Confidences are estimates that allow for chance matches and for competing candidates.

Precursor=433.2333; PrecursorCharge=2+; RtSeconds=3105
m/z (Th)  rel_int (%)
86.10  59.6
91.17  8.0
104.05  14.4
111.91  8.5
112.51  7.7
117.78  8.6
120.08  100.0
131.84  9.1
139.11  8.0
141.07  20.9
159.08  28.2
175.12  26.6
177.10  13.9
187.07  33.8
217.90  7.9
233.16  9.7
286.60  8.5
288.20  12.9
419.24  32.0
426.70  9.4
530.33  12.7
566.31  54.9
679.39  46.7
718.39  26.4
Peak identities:
- y1 +R, 175.12
- y2 +L, 288.20
- y3 +M, 419.24
- y4 +F, 566.31
- y5 +L, 679.39
- b2 +GE, 187.07
- a2, 159.08
- Imm-L/I, 86.10
- Imm-M, 104.05
- Imm-F, 120.08
Peptide: GELFMLR
Confidence: 0.99
Chemical formula: C39H64N10O10S
Precursor error: -0.8 ppm
Matched intensity: 72%
Backbone bonds with an ion: 5 of 6
Neutral mass: 864.452 Da
Residues whose order the peaks leave open: G1-E2

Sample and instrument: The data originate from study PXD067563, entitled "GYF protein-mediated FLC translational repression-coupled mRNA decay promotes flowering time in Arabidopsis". Species: Arabidopsis thaliana. Sample details: material: seedlings; time: 1 week old; genotype: wild type; treatment: GFP-Trap pull-down; extract: GFP-Trap immunoprecipitate, on-bead digest. The digesting enzyme was trypsin. Mass spectrometer Orbitrap Eclipse, fragmentation HCD.